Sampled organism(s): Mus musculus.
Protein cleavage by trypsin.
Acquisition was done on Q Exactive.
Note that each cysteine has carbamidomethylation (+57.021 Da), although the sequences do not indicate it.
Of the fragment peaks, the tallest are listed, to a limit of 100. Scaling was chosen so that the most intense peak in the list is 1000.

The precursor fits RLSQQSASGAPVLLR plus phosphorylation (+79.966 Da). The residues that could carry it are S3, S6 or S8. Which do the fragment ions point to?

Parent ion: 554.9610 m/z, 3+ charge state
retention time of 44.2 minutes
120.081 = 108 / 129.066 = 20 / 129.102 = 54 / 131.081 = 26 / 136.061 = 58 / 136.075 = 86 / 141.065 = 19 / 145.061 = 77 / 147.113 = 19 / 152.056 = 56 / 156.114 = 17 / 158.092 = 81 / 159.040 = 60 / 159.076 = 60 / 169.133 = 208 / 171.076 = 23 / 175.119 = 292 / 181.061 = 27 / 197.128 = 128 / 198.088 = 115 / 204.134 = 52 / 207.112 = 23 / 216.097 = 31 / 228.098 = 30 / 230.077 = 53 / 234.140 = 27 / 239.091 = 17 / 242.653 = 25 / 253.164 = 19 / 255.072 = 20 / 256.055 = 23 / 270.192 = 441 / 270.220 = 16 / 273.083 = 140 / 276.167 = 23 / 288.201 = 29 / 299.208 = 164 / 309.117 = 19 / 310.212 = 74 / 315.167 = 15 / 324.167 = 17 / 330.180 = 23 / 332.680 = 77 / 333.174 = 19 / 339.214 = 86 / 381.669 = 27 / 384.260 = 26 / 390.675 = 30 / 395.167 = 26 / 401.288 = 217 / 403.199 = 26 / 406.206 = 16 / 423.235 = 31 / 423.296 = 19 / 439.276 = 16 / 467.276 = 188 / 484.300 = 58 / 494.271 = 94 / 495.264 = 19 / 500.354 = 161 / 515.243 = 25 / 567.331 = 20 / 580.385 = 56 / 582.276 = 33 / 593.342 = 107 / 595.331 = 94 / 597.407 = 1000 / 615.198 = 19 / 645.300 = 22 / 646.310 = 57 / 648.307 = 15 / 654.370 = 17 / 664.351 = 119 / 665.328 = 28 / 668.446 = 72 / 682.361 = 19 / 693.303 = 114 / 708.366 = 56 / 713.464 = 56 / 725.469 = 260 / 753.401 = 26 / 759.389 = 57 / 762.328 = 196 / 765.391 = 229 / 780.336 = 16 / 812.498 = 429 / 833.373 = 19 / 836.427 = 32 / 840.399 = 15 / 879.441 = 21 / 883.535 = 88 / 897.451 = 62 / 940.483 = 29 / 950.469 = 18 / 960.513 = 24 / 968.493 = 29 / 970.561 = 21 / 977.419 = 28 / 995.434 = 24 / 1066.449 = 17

Site assignment: S3 (RLS[Phospho]QQSASGAPVLLR). The ion evidence from b5 at 693.303 and y10 at 970.561 matches a modified S3 and not a modification on S6. Take b5 at 693.303, y8 at 812.498 and y9 at 883.535: this evidence fits S3 and not S8.

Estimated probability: 99%
Assigned peaks:
129.066  GA internal
131.081  SA-CO internal
141.065  SA-H2O internal
145.061  SG internal
158.092  y1-NH3
159.076  SA internal
169.133  PV-CO internal
175.119  y1
197.128  PV internal
198.088  QS-H2O internal
216.097  QS internal
234.140  b4-H3PO4++
253.164  b2-NH3
270.192  b2
288.201  y2
299.208  y5++
310.212  PVL internal
339.214  b3-H3PO4
381.669  b6-H2O++
384.260  y3-NH3
390.675  b6++
401.288  y3
423.296  PVLL internal
467.276  b4-H3PO4
500.354  y4
580.385  y5-NH3
595.331  b5-H3PO4
597.407  y5
668.446  y6
682.361  b6-H3PO4
693.303  b5
725.469  y7
753.401  b7-H3PO4
762.328  b6-H2O
780.336  b6
812.498  y8
833.373  b7-H2O
883.535  y9
897.451  b9-H3PO4
968.493  b10-H3PO4
970.561  y10
977.419  b9-H2O
995.434  b9
1066.449  b10